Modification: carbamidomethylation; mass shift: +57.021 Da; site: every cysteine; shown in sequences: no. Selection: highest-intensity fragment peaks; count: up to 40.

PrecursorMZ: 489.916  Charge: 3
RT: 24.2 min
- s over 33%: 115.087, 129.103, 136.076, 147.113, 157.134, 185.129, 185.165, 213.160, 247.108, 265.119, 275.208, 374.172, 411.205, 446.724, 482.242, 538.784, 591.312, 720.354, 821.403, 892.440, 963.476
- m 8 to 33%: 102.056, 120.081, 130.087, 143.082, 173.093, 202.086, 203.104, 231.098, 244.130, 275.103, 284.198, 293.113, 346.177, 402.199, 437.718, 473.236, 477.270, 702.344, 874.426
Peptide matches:
1) EYVLAATENSDKK	near certain, 99%
Modified residues: none
Molecular formula: C63H102N16O24
Theoretical neutral mass: 1466.7253 Da
Protein: IST1 (FUG_LOCUS89359, A0A2H3HAJ7)
Location: 128-140
Taxon: Gibberella zeae
Order not shown by the fragments: E1-Y2, S10-D11
Peak labels:
147.113,y1
275.208,y2
477.270,y4
591.312,y5
720.354,y6
821.403,y7
411.205,y7^2+
892.440,y8
446.724,y8^2+
963.476,y9
482.242,y9^2+
538.784,y10^2+
293.113,b2
129.103,y1-H2O
130.087,y1-NH3
702.344,y6-H2O
402.199,y7-H2O^2+
874.426,y8-H2O
437.718,y8-H2O^2+
473.236,y9-H2O^2+
275.103,b2-H2O
374.172,b3-H2O
102.056,a1
265.119,a2
115.087,int(AA-CO)
143.082,int(AA)
157.134,int(LA-CO)
173.093,int(AT)
185.129,int(LA)
185.165,int(VL-CO)
203.104,int(TE-CO)
213.160,int(VL)
231.098,int(TE)
244.130,int(DK)
284.198,int(VLA)
136.076,imm. Y

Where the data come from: Source species: Fusarium graminearum. Sample conditions: extract: stress granule-enriched fraction. Digestion was done with trypsin. Instrument of acquisition: Q Exactive.